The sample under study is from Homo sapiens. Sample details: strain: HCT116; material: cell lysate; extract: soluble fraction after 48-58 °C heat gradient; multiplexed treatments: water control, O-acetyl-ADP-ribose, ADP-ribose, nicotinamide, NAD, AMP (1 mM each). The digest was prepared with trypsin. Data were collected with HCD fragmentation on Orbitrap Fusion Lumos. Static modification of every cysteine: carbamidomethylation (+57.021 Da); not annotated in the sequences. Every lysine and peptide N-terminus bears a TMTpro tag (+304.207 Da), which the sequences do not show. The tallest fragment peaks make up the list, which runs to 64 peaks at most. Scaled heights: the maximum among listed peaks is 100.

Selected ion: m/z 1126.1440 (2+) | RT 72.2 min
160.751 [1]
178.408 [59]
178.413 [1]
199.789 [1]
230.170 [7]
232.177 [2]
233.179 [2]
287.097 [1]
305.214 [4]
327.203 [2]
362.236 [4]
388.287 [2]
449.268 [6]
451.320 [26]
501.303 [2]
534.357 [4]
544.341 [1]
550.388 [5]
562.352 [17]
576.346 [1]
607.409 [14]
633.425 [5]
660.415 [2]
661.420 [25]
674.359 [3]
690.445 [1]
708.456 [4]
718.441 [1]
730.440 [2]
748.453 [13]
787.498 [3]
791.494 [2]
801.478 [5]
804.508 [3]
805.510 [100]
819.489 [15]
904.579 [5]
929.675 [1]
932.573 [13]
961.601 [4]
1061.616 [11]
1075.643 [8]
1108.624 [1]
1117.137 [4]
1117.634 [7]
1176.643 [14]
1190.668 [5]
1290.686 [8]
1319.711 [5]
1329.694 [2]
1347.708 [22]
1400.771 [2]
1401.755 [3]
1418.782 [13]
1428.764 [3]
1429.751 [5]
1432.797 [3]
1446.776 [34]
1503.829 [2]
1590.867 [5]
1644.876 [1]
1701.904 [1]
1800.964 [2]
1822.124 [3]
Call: GSLVSALEDNGVPTGVK
Probability correct: 99%
PTMs: only the fixed ones
Molecular formula: C86[13C]14H169N21[15N]4O32
Mass error: +0.8 ppm
Intensity explained: 81%
Cleavages seen: 16 of 16
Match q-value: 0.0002
Protein match: Pleckstrin-2 (PLEK2, Q9NYT0)
Location: 298-314
Peak labels: 451.320 [y1], 550.388 [y2], 607.409 [y3], 708.456 [y4], 805.510 [y5], 904.579 [y6], 961.601 [y7], 1075.643 [y8], 1190.668 [y9], 1319.711 [y10], 1432.797 [y11], 1503.829 [y12], 1590.867 [y13], 362.236 [b1], 449.268 [b2], 562.352 [b3], 661.420 [b4], 748.453 [b5], 819.489 [b6], 932.573 [b7], 1061.616 [b8], 1176.643 [b9], 1290.686 [b10], 1347.708 [b11], 1446.776 [b12], 1644.876 [b14], 1701.904 [b15], 1800.964 [b16], 690.445 [y4-H2O], 787.498 [y5-H2O], 544.341 [b3-H2O], 730.440 [b5-H2O], 801.478 [b6-H2O], 1329.694 [b11-H2O], 1428.764 [b12-H2O], 1429.751 [b12-NH3], 534.357 [a3], 633.425 [a4], 791.494 [a6], 1418.782 [a12], 1117.137 [precursor-H2O^2], 1117.634 [precursor-NH3^2], 287.097 [internal DNG], 305.214 [tag ion]